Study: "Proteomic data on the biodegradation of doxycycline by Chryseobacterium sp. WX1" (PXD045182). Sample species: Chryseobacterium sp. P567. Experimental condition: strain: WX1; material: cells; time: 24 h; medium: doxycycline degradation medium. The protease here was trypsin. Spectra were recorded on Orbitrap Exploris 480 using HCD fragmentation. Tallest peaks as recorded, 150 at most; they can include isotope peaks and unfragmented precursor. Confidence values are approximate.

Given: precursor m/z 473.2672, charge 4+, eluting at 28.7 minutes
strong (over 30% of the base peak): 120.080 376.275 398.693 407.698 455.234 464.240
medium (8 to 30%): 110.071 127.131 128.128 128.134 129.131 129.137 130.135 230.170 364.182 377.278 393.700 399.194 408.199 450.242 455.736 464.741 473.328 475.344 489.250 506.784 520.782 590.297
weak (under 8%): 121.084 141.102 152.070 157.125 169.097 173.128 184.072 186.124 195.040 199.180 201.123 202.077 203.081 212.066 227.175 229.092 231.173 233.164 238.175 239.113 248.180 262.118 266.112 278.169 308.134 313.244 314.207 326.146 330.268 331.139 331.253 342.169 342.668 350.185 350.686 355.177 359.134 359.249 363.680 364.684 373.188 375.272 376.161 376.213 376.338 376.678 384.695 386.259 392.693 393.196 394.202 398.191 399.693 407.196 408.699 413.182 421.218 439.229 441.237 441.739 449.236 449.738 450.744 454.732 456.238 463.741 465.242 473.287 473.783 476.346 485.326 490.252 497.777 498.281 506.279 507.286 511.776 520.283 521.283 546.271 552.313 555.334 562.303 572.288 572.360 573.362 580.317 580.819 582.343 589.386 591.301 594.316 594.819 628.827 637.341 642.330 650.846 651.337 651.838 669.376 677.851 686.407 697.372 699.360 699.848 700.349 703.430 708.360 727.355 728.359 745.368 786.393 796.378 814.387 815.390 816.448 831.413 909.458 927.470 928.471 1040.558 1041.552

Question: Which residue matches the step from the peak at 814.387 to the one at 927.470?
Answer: The match is leucine or isoleucine (L/I): gap 113.083, residue mass 113.084.

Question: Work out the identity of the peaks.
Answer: 376.275 y1, 475.344 y2, 238.175 y2(2+), 589.386 y3, 703.430 y4, 506.279 y11(3+), 489.250 b3, 590.297 b4, 727.355 b5, 364.182 b5(2+), 814.387 b6, 407.698 b6(2+), 927.470 b7, 464.240 b7(2+), 1040.558 b8, 520.782 b8(2+), 594.316 b9(2+), 651.337 b10(2+), 708.360 b11(2+), 359.249 y1-NH3, 572.360 y3-NH3, 686.407 y4-NH3, 572.288 b4-H2O, 355.177 b5-H2O(2+), 796.378 b6-H2O, 398.693 b6-H2O(2+), 909.458 b7-H2O, 455.234 b7-H2O(2+), 511.776 b8-H2O(2+), 642.330 b10-H2O(2+), 699.360 b11-H2O(2+), 699.848 b11-NH3(2+), 562.303 a4, 786.393 a6, 173.128 internal SL-CO, 199.180 internal LI-CO, 201.123 internal SL, 227.175 internal LI, 229.092 internal NN, 239.113 internal TH, 262.118 internal FN, 308.134 internal THS-H2O, 314.207 internal SLI, 326.146 internal THS, 376.161 internal FNN, 439.229 internal THSL, 110.071 immonium H, 120.080 immonium F, 230.170 cleaved tag, 127.131 reporter ion, 128.128 reporter ion, 128.134 reporter ion, 129.131 reporter ion, 129.137 reporter ion, 130.135 reporter ion, 121.084 immonium F iso1, 231.173 cleaved tag iso1, 364.684 b5(2+) iso1, 377.278 y1 iso1, 399.194 b6-H2O(2+) iso1, 399.693 b6-H2O(2+) iso2, 408.199 b6(2+) iso1, 408.699 b6(2+) iso2, 455.736 b7-H2O(2+) iso1, 456.238 b7-H2O(2+) iso2, 464.741 b7(2+) iso1, 465.242 b7(2+) iso2, 476.346 y2 iso1, 490.252 b3 iso1, 521.283 b8(2+) iso1, 573.362 y3-NH3 iso1, 591.301 b4 iso1, 594.819 b9(2+) iso1, 651.838 b10(2+) iso1, 700.349 b11-NH3(2+) iso1, 728.359 b5 iso1, 815.390 b6 iso1, 928.471 b7 iso1, 1041.552 b8 iso1

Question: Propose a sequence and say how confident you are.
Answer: [TMT6plex]-GSDTHSLIFNNVK[TMT6plex]
Confidence in the match: very high

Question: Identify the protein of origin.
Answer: Cyclohex-1-ene-1-carbonyl-CoA dehydrogenase (AOB46_04740, A0A0N0IXF9, Chryseobacterium indologenes), residues 206 to 218 (not unique: other genes encoding it, 5).